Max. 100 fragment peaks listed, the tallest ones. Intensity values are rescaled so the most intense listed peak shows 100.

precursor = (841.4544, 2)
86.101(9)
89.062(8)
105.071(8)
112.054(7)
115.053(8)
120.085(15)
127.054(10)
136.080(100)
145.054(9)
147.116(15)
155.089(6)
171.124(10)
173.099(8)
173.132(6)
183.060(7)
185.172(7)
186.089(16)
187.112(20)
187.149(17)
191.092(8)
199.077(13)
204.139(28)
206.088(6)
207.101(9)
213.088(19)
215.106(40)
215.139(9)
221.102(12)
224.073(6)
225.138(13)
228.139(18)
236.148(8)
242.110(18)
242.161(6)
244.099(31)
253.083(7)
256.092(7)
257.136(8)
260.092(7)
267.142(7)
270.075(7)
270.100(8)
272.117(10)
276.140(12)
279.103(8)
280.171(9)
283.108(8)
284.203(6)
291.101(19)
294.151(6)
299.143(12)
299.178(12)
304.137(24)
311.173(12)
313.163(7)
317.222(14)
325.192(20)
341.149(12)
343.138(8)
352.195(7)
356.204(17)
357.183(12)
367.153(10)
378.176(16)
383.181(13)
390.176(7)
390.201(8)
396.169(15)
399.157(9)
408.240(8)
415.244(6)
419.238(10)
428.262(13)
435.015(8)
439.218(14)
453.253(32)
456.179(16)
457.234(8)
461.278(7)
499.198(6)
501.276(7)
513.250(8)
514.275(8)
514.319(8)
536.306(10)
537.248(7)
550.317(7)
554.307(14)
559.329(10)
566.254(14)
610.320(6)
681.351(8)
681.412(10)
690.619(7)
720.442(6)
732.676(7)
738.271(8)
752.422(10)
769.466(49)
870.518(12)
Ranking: {"VDYYGTLTPLNQLGK": "almost certain, 99%"}
PTMs: none
Calculated monoisotopic mass: 1680.8723 Da
Precursor mass error: +13.0 ppm
Explained intensity: 27%
Bonds covered: 8 of 14
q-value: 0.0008
Neutral mass: 1680.894 Da
Order not fixed by the main ion series: V1-D2, Y4-L7, P9-L10, N11-Q12
Peak labels: Y immonium (136.080); y_7 (769.466); b_2 (215.106); y_2 (204.139); a_2 (187.112); b_3 (378.176); y_1 (147.116); y_3 (317.222); y_4-NH3 (428.262); y_8 (870.518); y_5 (559.329); y_7-NH3 (752.422); L/I immonium (86.101)

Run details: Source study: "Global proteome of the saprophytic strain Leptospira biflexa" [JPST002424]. Sample details: organism: Leptospira biflexa; strain: serovar Patoc strain Patoc 1 (Paris); fraction: gel section 9. Digest: trypsin. The mass spectrometer was Q Exactive.